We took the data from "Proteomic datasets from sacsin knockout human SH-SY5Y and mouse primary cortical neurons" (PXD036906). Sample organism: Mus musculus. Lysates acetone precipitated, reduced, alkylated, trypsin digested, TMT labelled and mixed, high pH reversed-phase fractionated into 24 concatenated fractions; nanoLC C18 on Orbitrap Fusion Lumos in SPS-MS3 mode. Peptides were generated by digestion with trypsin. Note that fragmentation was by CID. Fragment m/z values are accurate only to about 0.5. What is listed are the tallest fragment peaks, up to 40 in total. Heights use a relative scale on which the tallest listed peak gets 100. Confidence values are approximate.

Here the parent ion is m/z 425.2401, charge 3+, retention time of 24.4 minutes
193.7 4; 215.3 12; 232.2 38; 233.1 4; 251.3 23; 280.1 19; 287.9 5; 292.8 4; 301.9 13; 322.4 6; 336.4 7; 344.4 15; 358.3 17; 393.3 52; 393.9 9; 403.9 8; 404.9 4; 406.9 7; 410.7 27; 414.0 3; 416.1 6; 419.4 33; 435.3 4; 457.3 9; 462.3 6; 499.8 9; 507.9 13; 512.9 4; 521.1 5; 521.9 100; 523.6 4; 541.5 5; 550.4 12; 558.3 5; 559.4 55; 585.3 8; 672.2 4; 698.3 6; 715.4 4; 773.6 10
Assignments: 521.9 = b_7++, 559.4 = y_5+, 232.2 = y_2+, 419.4 = parent-H2O+++, 251.3 = b_2++, 280.1 = y_5++, 358.3 = b_4++ or a_1+, 344.4 = y_3-NH3+, 301.9 = b_3++, 550.4 = b_8++, 215.3 = y_2-NH3+, 773.6 = y_7+, 457.3 = b_6++, 585.3 = b_3-NH3+, 406.9 = b_5++, 462.3 = y_4+, 715.4 = b_4+, 193.7 = b_1++
Proposed sequence: [TMT6plex]-RDTIPTEGR - firm, 99%
Modifications: a TMT 6/10/11-plex tag on the N-terminus
Formula: C50[13C]4H93N16[15N]O18
Theoretical neutral mass: 1272.6989 Da
Bonds covered: 8 of 8
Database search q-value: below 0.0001
Protein: Adenomatous polyposis coli protein (Apc, Q61315)
Precursor neutral mass: 1272.698 Da